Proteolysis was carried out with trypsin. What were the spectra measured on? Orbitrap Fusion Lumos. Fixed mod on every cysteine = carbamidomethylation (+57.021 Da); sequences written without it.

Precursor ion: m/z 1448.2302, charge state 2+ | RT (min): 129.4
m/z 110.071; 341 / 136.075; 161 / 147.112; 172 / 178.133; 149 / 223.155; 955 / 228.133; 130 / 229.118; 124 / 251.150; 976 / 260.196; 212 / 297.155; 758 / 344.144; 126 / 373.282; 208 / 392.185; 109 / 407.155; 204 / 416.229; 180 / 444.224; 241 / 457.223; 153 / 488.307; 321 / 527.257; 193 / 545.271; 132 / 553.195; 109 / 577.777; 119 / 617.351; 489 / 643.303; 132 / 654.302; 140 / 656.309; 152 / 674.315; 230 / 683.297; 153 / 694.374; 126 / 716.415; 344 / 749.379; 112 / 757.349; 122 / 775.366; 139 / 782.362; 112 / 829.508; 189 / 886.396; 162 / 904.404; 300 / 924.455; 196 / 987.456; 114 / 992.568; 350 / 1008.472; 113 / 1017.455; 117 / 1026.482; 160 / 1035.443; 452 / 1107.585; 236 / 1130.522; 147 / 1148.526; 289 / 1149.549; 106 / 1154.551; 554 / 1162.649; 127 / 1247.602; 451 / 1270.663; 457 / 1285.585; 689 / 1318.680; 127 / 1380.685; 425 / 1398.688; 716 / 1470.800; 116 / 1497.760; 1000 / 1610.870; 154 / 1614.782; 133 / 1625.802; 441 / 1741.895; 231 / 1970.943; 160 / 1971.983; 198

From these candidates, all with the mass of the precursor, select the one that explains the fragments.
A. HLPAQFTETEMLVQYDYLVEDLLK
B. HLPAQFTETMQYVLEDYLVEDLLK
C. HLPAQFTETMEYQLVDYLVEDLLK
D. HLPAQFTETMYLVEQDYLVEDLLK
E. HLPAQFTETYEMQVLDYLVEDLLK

The answer is A, HLPAQFTETEMLVQYDYLVEDLLK. A count of matched b and y ions gives 22 for A, 13 for B, 15 for C, 13 for D and 13 for E.

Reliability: high
Marked peaks: immonium H (110.071); immonium Y (136.075); y1+ (147.112); a2+ (223.155); VQ internal (228.133); VE internal (229.118); b2+ (251.150); y2+ (260.196); PAQ internal (297.155); VED internal (344.144); y3+ (373.282); DYL internal (392.185); QYD internal (407.155); PAQF internal (444.224); y4+ (488.307); PAQFT internal (545.271); y5+ (617.351); PAQFTE internal (674.315); b6+ (694.374); y6+ (716.415); b13++ (749.379); y7+ (829.508); b8+ (924.455); y8+ (992.568); b9-NH3+ (1008.472); y9+ (1107.585); b10+ (1154.551); y10+ (1270.663); b11+ (1285.585); b12-H2O+ (1380.685); b12+ (1398.688); b13+ (1497.760); y13+ (1610.870); b14+ (1625.802); y14+ (1741.895); y16+ (1971.983)